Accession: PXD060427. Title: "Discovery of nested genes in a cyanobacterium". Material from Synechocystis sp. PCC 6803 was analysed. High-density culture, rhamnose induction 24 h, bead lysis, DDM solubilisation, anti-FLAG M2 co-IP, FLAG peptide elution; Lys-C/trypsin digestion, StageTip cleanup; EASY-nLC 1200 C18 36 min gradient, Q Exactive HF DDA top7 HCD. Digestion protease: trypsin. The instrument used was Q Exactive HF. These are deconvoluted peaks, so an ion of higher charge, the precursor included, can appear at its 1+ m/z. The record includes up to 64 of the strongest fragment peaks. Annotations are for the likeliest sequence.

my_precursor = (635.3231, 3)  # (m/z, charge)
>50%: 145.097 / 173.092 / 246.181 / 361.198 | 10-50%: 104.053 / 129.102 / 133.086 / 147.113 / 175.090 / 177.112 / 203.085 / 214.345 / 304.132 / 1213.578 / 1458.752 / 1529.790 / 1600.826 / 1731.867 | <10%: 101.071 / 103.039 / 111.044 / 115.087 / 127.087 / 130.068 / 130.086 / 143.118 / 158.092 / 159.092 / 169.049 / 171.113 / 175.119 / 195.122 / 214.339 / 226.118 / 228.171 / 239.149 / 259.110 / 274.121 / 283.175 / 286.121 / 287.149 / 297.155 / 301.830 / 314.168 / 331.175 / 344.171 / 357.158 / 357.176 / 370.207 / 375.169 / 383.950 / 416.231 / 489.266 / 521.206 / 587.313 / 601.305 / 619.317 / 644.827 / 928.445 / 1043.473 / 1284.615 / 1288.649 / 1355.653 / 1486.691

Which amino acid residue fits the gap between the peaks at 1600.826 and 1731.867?
The two peaks differ by 131.041; this matches methionine (M), residue mass 131.040.

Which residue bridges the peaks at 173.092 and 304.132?
A residue mass of 131.040, that of methionine (M), matches the observed gap of 131.040.

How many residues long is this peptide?
Peptide length = 19 residues.

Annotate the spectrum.
  147.113 y1
  246.181 y2
  489.266 y5
  587.313 y11(2+)
  1288.649 y12
  644.827 y12(2+)
  1458.752 y14
  1529.790 y15
  1600.826 y16
  1731.867 y17
  173.092 b2
  304.132 b3
  375.169 b4
  129.102 y1-H2O
  130.086 y1-NH3
  228.171 y2-H2O
  286.121 b3-H2O
  357.158 b4-H2O
  145.097 a2
  143.118 int(GI-CO)
  171.113 int(GI)
  175.090 int(AM-CO)
  203.085 int(AM)
  274.121 int(AMA)
  357.176 int(AGID)
  104.053 immonium M

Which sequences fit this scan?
{"TAMAAGIDAINRTEGADVK": "99%"}

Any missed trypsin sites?
Number missed: 1, directly after R12.